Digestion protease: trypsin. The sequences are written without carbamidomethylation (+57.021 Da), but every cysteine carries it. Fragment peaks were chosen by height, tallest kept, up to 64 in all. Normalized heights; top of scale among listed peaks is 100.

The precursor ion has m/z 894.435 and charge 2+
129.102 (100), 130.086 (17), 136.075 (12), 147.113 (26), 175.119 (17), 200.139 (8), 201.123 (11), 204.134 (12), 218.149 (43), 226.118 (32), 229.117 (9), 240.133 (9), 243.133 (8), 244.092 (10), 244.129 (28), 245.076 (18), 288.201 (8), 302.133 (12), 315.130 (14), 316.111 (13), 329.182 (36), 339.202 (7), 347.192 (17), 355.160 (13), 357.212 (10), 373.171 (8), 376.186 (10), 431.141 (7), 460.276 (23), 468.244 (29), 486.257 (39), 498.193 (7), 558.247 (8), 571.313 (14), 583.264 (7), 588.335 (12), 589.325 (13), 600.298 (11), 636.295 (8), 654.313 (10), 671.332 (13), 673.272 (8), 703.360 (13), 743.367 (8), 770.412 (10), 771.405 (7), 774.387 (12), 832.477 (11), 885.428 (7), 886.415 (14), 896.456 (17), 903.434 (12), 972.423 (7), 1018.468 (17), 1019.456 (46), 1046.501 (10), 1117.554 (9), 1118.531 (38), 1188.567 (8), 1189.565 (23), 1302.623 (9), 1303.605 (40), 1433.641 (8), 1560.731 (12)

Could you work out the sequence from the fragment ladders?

The 2+ precursor at m/z 894.435 corresponds to a neutral mass of 1786.855 Da.

y ions in order from the C-terminus, measured from water plus a proton (19.018):
y1 147.113: +128.095 = K
y2 218.149: +71.036 = A
y3 347.192: +129.043 = E
y4 460.276: +113.084 = L/I
y5 588.335: +128.059 = Q
y6 703.360: +115.025 = D
y7 774.387: +71.027 = A
y8 903.434: +129.047 = E
y9 1018.468: +115.034 = D
y11 1188.567: +170.099 = perhaps A + V, or G + L/I (order unknown)
y12 1302.623: +114.056 = N
Taking the last y ion from MH+ leaves 485.24 = an open gap

In the b series, reading runs from the N-terminus and begins at a proton (1.007):
b2 229.117: +228.110 = perhaps D + L/I, or E + V, or M + P (order unknown)
b3 357.212: +128.095 = K
b4 486.257: +129.045 = E
b5 600.298: +114.041 = N
b6 671.332: +71.034 = A
b7 770.412: +99.080 = V
b8 885.428: +115.016 = D

What the steps support is [228.110]KENAVDEADQLEAK; they leave the rest open. L stands for leucine or isoleucine, which have the same mass.

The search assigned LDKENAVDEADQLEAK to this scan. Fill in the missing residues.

228.110 Da is LD, whose residues add up to 228.111.
The whole peptide comes to 1786.858 Da, against 1786.855 measured.

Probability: 0.99
Explained peaks: 129.102 y1-H2O; 218.149 y2; 486.257 b4; 329.182 y3-H2O; 468.244 b4-H2O; 244.129 internal-DK; 147.113 y1; 460.276 y4; 245.076 internal-DE; 347.192 y3; 1018.468 y9; 130.086 y1-NH3; 315.130 internal-ENA; 571.313 y5-NH3; 886.415 y8-NH3; 703.360 y6; 671.332 b6; 316.111 internal-DEA; 355.160 internal-DKE-H2O; 588.335 y5; 774.387 y7; 903.434 y8; 201.123 a2; 600.298 b5; 244.092 internal-EN; 654.313 b6-NH3; 357.212 b3; 770.412 b7; 229.117 b2; 1302.623 y12; 243.133 internal-LE; 1188.567 y11; 373.171 internal-DKE; 200.139 y2-H2O; 885.428 b8; 583.264 b5-NH3; 339.202 b3-H2O; 431.141 internal-DEAD